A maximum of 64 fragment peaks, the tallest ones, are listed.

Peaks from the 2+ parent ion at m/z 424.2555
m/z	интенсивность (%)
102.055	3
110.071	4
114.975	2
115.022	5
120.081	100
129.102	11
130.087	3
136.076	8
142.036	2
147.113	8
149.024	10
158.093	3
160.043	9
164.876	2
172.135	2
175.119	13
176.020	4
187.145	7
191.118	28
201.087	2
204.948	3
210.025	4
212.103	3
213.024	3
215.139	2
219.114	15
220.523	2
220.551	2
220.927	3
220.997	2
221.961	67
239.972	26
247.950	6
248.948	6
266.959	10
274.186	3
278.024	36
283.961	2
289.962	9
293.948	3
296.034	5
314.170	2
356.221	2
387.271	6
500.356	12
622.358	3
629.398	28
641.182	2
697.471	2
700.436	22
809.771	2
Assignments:
mz,ion
175.119,y1+ +R
274.186,y2+ +V
387.271,y3+ +L
500.356,y4+ +I
629.398,y5+ +E
700.436,y6+ +A
219.114,b2+ +FA
158.093,y1-NH3+
191.118,a2+
201.087,internal AE
314.170,internal AEI
356.221,internal EIL
102.055,E immonium
120.081,F immonium
ID: FAEILVR
Confidence: 99%
Elemental formula: C40H66N10O10
Theoretical neutral mass: 846.4963 Da
Error: +0.1 ppm
Share of listed intensity explained: 46%
Backbone bonds with an ion: 6 of 6
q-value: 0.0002

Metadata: Proteolysis was carried out with trypsin. Instrument for these spectra: Orbitrap Fusion. Peaks come from MaxQuant's processed lists, in which most multiply charged fragments are given as 1+.